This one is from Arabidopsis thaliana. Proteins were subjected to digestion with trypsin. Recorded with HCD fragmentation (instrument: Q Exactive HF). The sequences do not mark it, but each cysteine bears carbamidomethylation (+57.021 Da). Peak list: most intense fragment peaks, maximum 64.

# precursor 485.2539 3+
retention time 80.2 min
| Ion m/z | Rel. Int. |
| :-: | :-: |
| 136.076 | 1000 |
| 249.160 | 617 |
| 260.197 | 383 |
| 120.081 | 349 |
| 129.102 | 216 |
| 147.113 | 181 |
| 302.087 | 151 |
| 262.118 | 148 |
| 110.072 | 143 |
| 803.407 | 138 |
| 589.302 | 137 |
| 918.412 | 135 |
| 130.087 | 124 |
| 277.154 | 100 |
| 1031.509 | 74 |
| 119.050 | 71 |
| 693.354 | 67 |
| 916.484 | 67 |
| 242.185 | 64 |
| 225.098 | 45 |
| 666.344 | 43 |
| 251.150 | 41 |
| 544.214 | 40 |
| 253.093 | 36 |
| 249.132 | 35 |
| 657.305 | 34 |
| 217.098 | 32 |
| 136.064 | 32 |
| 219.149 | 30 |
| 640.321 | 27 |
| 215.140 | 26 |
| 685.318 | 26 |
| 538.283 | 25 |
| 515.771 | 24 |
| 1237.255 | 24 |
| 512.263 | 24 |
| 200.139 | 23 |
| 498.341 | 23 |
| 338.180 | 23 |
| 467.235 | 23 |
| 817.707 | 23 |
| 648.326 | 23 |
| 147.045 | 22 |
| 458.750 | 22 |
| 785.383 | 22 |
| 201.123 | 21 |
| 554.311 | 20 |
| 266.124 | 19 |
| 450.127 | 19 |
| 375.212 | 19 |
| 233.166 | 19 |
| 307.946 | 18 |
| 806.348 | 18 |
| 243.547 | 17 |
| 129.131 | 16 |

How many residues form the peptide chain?
It has 11 residues.

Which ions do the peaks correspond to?
147.113 = y1; 260.197 = y2; 538.283 = y4; 666.344 = y5; 803.407 = y6; 458.750 = y7(2+); 515.771 = y8(2+); 589.302 = y9(2+); 277.154 = b2; 129.102 = y1-H2O; 130.087 = y1-NH3; 242.185 = y2-H2O; 648.326 = y5-H2O; 785.383 = y6-H2O; 249.160 = a2; 251.150 = internal-LH; 262.118 = internal-FN; 266.124 = internal-HQ; 512.263 = internal-FNLH; 544.214 = internal-HQYD; 110.072 = imm H; 120.081 = imm F; 136.076 = imm Y

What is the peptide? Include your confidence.
YIFNLHQYDLK [99%]

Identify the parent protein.
Non-specific phospholipase C6 (NPC6, Q8H965), residues 235 to 245 (shared; other genes: 1).

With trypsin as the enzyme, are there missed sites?
No site was missed.